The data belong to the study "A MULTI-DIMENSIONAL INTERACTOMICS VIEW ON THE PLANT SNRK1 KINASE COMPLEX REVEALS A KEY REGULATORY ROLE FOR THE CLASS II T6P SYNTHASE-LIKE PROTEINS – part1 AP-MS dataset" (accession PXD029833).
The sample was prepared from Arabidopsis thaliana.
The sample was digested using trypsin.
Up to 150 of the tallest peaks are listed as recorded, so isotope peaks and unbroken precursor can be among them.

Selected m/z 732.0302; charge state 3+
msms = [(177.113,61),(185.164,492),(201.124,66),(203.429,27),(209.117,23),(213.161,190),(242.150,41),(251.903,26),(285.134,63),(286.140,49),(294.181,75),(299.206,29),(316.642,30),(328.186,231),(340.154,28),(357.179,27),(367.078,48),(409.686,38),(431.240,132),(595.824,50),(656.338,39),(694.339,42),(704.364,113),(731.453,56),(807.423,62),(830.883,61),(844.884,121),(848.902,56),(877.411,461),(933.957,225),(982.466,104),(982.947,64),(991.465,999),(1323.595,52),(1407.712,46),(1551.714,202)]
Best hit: LVDLGFEDDIREVFDHFK 0.90
Mods: none | Mass error: -2.5 ppm | Backbone bonds with an ion: 8 of 17 | Stretches of unproven order: F6-D9, I10-D15, F17-K18
Peaks accounted for: [(185.164, "a2"), (213.161, "b2"), (285.134, "internal-HF"), (286.140, "internal-DLG"), (294.181, "y2"), (328.186, "b3"), (431.240, "y3"), (595.824, "y9++"), (694.339, "y17+++"), (848.902, "y13++"), (877.411, "y14++"), (933.957, "y15++"), (982.466, "y16-H2O++"), (982.947, "y16-NH3++"), (991.465, "y16++")]